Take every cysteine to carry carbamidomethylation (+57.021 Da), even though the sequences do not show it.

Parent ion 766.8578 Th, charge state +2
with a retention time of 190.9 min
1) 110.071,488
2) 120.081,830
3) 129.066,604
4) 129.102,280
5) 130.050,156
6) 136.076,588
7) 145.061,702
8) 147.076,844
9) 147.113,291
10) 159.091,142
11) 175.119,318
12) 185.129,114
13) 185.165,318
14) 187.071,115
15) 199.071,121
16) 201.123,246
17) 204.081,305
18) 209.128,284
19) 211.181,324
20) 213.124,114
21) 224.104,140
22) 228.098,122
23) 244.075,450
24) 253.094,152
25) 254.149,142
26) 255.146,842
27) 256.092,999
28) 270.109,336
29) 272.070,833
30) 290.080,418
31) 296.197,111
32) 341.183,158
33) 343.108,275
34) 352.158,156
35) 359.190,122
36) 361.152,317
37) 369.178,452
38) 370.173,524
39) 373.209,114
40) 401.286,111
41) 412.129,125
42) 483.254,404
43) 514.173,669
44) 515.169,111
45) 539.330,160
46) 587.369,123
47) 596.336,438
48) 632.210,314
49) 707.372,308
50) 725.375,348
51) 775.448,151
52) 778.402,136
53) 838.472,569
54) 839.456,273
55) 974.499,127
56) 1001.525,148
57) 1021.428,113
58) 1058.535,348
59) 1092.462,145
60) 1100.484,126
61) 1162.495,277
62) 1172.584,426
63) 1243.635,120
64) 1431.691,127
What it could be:
* ECANGYLELLDHV [very strong]
Modified residues: only the fixed ones
Chemical formula: C66H101N17O23S
Share of listed intensity explained: 39%
Residues the ladder does not order: E1-C2, H12-V13
Fragment assignments: y2 +HV 255.146; y3 +D 370.173; y4 +L 483.254; y5 +L 596.336; y6 +E 725.375; y7 +L 838.472; y8 +Y 1001.525; y9 +G 1058.535; y10 +N 1172.584; y11 +A 1243.635; b2 +EC 290.080; y3-18 352.158; y6-18 707.372; b2-18 272.070; b3-18 343.108; b5-18 514.173; immonium H 110.071; immonium Y 136.076

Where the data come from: The sample originates from Homo sapiens. Sample conditions: material: peripheral blood mononuclear cell nuclear extract; treatment: none (nuclear proteome); extract: nuclear extract, FASP digest; method: label-free, SAX fractionation; fraction: SAX pH 3. Fragmentation = HCD.